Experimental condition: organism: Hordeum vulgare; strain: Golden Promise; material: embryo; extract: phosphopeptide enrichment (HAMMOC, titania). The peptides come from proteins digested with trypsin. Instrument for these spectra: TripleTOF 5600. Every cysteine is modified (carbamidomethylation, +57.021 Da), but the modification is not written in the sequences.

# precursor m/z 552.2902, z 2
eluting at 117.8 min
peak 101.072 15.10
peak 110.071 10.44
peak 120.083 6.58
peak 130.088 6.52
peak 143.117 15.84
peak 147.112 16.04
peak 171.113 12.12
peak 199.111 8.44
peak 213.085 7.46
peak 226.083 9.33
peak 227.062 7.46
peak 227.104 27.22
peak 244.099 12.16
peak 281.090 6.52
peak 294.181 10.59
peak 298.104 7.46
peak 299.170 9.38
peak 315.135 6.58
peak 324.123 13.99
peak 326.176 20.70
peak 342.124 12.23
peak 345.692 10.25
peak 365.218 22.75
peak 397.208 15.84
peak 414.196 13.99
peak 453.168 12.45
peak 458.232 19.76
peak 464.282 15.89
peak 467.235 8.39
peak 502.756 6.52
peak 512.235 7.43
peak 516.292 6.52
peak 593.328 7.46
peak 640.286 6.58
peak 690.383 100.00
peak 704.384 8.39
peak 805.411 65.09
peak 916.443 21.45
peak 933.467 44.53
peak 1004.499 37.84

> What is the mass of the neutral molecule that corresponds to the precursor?
The calculation (m/z − 1.00728) × 2 returns 1102.566 Da.

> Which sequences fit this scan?
VAQDPEVAFK (secure)

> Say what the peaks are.
690.383 -> y6 | 805.411 -> y7 | 933.467 -> y8 | 1004.499 -> y9 | 227.104 -> int(PE) | 365.218 -> y3 | 916.443 -> y8-NH3 | 458.232 -> y8-H2O++ | 147.112 -> y1 | 464.282 -> y4 | 143.117 -> a2 | 397.208 -> int(PEVA) | 101.072 -> immonium Q | 414.196 -> b4 | 171.113 -> b2 | 294.181 -> y2 | 345.692 -> y6++ | 299.170 -> b3 | 467.235 -> y8++ | 213.085 -> int(DP) | 593.328 -> y5 | 120.083 -> immonium F | 640.286 -> b6 | 130.088 -> y1-NH3 | 502.756 -> y9++

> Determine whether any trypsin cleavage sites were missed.
Count: 0.